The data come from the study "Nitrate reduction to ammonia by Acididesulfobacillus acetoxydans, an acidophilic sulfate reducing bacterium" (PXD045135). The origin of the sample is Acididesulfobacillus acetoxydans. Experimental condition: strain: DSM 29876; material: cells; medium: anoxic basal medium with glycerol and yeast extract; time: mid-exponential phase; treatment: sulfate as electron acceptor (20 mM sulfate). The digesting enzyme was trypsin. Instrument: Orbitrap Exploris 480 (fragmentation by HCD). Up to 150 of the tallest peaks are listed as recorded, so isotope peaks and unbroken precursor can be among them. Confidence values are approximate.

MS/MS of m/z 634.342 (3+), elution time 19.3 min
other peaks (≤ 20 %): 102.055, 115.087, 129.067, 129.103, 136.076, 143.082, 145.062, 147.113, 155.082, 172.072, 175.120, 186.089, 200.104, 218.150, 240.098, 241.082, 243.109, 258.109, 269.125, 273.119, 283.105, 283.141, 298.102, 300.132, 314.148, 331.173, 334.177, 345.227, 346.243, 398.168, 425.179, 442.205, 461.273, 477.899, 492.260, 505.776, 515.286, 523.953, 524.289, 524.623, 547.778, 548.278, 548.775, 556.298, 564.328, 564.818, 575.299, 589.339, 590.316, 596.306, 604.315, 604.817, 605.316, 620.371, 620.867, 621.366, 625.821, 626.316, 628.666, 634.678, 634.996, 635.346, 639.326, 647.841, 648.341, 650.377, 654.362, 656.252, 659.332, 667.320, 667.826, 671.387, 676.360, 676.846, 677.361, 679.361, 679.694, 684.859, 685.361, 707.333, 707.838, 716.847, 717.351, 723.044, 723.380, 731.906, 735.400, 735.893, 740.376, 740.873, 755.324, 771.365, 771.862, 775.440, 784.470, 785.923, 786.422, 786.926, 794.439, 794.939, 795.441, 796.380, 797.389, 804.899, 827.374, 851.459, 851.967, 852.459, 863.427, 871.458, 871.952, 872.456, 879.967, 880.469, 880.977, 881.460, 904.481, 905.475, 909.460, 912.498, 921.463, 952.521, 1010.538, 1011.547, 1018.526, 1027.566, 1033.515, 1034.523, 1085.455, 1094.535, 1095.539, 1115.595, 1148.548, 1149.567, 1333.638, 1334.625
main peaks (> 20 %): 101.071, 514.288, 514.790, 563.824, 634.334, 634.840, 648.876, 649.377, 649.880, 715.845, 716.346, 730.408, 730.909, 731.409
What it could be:
1. AAGNQYGLVPVQSRDGIR (confidence 0.99)
Modified residues: none
Formula: C81H133N27O26
Matched intensity: 55%
Cleavages seen: 10 of 17
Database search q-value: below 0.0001
Precursor neutral mass: 1900.004 Da
Peak assignments: y12²⁺ at 648.876, y12²⁺+i at 649.377, y13²⁺ at 730.408, y13²⁺+i at 730.909, y9²⁺ at 514.288, y13²⁺+2i at 731.409, y12²⁺+2i at 649.880, y9²⁺+i at 514.790, imm. Q at 101.071, y10²⁺ at 563.824, y16²⁺+i at 880.469, y14²⁺+i at 794.939, y16²⁺ at 879.967, y3 at 345.227, imm. Y at 136.076, y14²⁺ at 794.439, y14-NH3²⁺ at 785.923, y10²⁺+i at 564.328, a2 at 115.087, b2 at 143.082, int AG at 129.067, y9-NH3 at 1010.538, y11²⁺ at 620.371, y11²⁺+i at 620.867, y14²⁺+2i at 795.441, b4 at 314.148, y1 at 175.120, y14-NH3²⁺+i at 786.422, y16²⁺+2i at 880.977, y13²⁺+3i at 731.906, b5-NH3 at 425.179, y16-NH3²⁺ at 871.458, y9-NH3²⁺ at 505.776, y15²⁺+i at 851.967, int NQ at 243.109, p-NH3³⁺ at 628.666, y16-NH3²⁺+i at 871.952, b5 at 442.205, int GNQ at 300.132, y9 at 1027.566, y9-NH3+i at 1011.547, y14-NH3²⁺+2i at 786.926, int GN at 172.072, int YGL at 334.177, y12²⁺+3i at 650.377, y15²⁺ at 851.459, b3 at 200.104, y16-NH3²⁺+2i at 872.456, y8-H2O at 912.498, y11²⁺+2i at 621.366
Further peaks fit a co-eluting peptide: YGKFHYLGQLSGQEQPGQDEEVSQDKAK, 5+, precursor 634.11. Ions: y1 at 147.113, y2 at 218.150, y4 at 461.273, y7 at 775.440, b6 at 796.380, y8 at 904.481, y9 at 1033.515, y10 at 1148.548, y12 at 1333.638